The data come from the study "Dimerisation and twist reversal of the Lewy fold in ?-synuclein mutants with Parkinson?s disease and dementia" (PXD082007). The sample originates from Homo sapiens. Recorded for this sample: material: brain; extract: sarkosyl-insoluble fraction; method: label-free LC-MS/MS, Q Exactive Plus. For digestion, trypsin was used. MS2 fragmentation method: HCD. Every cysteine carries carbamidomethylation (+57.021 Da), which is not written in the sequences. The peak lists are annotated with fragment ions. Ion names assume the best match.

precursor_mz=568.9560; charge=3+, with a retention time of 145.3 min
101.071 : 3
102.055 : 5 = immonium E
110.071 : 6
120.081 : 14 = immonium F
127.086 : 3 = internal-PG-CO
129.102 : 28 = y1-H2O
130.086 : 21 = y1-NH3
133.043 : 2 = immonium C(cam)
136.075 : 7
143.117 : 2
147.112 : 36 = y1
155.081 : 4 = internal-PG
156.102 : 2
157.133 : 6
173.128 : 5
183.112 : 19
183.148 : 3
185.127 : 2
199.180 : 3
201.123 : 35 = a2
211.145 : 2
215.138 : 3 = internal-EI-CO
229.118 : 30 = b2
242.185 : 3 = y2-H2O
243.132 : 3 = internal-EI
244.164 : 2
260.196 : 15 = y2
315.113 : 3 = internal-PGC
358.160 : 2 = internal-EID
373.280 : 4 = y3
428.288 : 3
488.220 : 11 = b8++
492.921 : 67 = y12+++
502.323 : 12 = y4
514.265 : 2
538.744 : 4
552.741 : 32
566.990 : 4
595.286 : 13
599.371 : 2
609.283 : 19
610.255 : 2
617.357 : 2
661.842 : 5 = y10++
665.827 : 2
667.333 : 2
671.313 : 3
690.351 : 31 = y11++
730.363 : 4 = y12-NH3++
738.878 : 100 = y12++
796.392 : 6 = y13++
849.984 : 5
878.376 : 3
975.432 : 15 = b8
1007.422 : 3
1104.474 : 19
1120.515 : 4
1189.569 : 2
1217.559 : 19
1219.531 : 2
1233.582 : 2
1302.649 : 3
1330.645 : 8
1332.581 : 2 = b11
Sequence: IDPGCFREIDELIK - secure, 99%
Elemental formula: C75H121N19O24S | Theoretical neutral mass: 1703.8553 Da | Intensity explained: 67% | Backbone bonds with an ion: 9 of 13 | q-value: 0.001 | Protein: Ribosome maturation protein SBDS (SBDS, Q9Y3A5) | Protein positions: 212-225 | Measured neutral mass: 1703.846 Da | Termini: one end was not made by the enzyme